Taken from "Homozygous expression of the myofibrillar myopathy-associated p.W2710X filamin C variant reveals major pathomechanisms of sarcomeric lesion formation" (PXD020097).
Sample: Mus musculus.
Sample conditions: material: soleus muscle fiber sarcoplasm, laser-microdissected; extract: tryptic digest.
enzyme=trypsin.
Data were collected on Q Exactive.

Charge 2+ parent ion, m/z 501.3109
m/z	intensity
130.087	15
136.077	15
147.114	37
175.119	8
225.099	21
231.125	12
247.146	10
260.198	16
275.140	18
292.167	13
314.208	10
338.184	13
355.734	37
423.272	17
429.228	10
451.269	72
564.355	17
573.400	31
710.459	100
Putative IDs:
* YKHSLIIK 0.98
Modifications: none | Matched intensity: 86% | Cleavages seen: 4 of 7 | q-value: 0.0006 | Source protein: Titin (Ttn, A2ASS6) | Residues: 14575-14582 | Organism: Mus musculus | Observed mass: 1000.607 Da | Order not fixed by the main ion series: Y1-K2, S4-I6
Annotation: 710.46 y6, 451.27 int HSLI, 147.11 y1, 355.73 y6^2, 573.40 y5, 225.10 int HS, 275.14 b2-NH3, 260.20 y2, 136.08 Y immonium, 130.09 y1-NH3, 338.18 int HSL, 292.17 b2, 429.23 b3, 314.21 int SLI